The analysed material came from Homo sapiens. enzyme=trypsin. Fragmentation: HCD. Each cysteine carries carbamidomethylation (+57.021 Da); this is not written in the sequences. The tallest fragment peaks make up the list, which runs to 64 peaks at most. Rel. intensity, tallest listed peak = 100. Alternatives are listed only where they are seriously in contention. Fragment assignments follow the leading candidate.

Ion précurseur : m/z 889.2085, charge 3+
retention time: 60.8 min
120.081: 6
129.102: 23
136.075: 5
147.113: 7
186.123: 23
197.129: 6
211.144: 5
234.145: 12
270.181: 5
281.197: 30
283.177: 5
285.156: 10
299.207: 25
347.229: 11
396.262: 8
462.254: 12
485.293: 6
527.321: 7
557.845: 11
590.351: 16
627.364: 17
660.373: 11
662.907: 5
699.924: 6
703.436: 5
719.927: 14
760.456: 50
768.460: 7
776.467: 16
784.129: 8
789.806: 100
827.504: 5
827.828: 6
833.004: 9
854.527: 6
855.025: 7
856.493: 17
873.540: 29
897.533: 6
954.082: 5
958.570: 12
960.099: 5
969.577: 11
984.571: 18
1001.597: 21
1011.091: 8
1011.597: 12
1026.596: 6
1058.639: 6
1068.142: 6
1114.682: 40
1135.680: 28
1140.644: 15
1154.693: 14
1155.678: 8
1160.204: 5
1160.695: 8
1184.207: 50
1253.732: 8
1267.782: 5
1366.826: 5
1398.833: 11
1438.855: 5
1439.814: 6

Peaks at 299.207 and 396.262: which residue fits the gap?
They sit 97.055 apart, and that matches proline (P) (residue mass 97.053).

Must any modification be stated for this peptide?
No modifications to list.

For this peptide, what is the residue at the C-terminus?
K, lysine.

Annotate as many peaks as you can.
- 147.113: y1 +K
- 234.145: y2 +S
- 347.229: y3 +I
- 462.254: y4 +D
- 590.351: y5 +K
- 703.436: y6 +I
- 760.456: y7 +G
- 873.540: y8 +I
- 1001.597: y9 +Q
- 1114.682: y10 +L
- 557.845: y10++
- 1398.833: y13 +GNI
- 699.924: y13++
- 854.527: y16++ +PVI
- 1058.639: y20++
- 1135.680: y22++ +PG
- 1184.207: y23++ +P
- 789.806: y23+++
- 827.504: y24+++ +L
- 186.123: b2 +GK
- 299.207: b3 +L
- 396.262: b4 +P
- 958.570: b10
- 1154.693: b12 +PV
- 1267.782: b13 +I
- 662.907: b14++ +G
- 1438.855: b15 +N
- 719.927: b15++
- 776.467: b16++ +I
- 833.004: b17++ +L
- 1160.204: b23++
- 129.102: y1-H2O
- 984.571: y9-NH3
- 281.197: b3-H2O
- 197.129: PV internal
- 211.144: LP internal
- 270.181: VIG internal
- 285.156: IGN internal
- 855.025: y16++ isotope

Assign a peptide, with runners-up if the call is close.
GKLPPGPTPLPVIGNILQIGIKDISK
Estimated probability: 99%